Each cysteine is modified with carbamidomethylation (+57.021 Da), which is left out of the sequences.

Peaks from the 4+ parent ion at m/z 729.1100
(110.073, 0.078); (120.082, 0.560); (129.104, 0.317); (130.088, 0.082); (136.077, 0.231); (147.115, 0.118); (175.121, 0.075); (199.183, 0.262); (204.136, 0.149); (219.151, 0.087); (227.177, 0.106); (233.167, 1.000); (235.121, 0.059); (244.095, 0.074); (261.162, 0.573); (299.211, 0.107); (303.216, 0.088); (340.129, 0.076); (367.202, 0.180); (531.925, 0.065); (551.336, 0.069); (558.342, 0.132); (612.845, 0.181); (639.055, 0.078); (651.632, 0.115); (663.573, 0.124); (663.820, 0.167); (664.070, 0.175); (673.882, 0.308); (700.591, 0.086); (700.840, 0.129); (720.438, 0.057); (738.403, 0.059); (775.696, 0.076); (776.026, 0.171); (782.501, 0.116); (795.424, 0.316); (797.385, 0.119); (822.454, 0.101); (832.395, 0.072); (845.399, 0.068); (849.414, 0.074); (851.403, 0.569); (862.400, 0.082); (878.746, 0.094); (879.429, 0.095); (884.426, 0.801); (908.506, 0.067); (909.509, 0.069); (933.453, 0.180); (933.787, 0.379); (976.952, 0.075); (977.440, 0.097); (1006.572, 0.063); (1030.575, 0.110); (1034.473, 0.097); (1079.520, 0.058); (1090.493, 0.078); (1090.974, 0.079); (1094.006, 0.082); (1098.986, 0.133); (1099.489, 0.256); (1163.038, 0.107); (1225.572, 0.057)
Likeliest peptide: IFVGGIKEDTEEYNLRDYFEKYGK (toss-up, 60%)
Neutral mass: 2912.411 Da
Annotated peaks: 147.12 [y1]; 204.14 [y2]; 367.20 [y3]; 664.07 [y22 4+]; 700.84 [y23 4+]; 261.16 [b2]; 129.10 [y1-H2O]; 130.09 [y1-NH3]; 1090.97 [y17-H2O 2+]; 233.17 [a2]; 120.08 [immonium F]; 136.08 [immonium Y]

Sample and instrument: The sample derives from Homo sapiens. Protein cleavage by trypsin. Fragmentation = HCD.